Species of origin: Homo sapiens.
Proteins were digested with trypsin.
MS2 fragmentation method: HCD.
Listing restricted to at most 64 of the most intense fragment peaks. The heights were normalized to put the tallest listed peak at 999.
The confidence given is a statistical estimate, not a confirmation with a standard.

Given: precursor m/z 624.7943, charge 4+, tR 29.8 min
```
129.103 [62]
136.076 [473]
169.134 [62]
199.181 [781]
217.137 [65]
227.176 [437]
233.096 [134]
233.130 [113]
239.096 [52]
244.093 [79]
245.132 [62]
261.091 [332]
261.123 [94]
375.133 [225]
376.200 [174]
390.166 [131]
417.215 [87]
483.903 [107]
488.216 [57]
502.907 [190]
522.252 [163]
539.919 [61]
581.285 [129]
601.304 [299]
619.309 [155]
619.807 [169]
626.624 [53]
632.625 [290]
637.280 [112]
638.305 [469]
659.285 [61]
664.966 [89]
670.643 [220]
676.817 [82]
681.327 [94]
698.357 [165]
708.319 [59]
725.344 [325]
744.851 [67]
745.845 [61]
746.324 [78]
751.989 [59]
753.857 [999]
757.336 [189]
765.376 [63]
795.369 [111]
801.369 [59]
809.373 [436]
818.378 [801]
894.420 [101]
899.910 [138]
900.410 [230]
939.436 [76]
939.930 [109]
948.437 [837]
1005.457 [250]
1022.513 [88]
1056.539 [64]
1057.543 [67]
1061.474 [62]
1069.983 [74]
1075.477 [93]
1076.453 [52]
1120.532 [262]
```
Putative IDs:
1) LLMENPYEGPDSQKEKDSNSSK, 99%
Theoretical neutral mass: 2495.1486 Da
Mass error: -0.2 ppm
Explained intensity: 83%
Cleavages seen: 15 of 21
Protein match: Sister chromatid cohesion protein DCC1 (DSCC1, Q9BVC3)
Observed mass: 2495.148 Da
Order taken from the database: S12-Q13, S18-K22
Explained peaks: 129.103 y1-H2O | 136.076 Y immonium | 199.181 a2 | 217.137 int(LM-CO) | 227.176 b2 | 233.096 int(ME-CO) | 233.130 int(PY-CO) | 244.093 int(EN) | 245.132 int(LM) | 261.091 int(ME) | 261.123 int(PY) | 375.133 int(MEN) | 390.166 int(PYE) | 417.215 y4-H2O | 483.903 y13³⁺ | 488.216 int(LMEN) | 502.907 y14³⁺ | 522.252 y5 | 601.304 b5 | 619.309 y11²⁺ | 619.807 y11²⁺ 13C | 632.625 y17³⁺ | 637.280 y6 | 670.643 y18³⁺ | 676.817 y12²⁺ | 681.327 b6-NH3 | 698.357 b6 | 725.344 y13²⁺ | 744.851 y14-H2O²⁺ | 753.857 y14²⁺ | 757.336 y20³⁺ | 765.376 y7 | 809.373 y15-H2O²⁺ | 818.378 y15²⁺ | 894.420 y8 | 899.910 y16²⁺ | 900.410 y16²⁺ 13C | 939.436 y17-H2O²⁺ | 939.930 y17-NH3²⁺ | 948.437 y17²⁺ | 1005.457 y18²⁺ | 1022.513 y9 | 1061.474 y19-NH3²⁺ | 1069.983 y19²⁺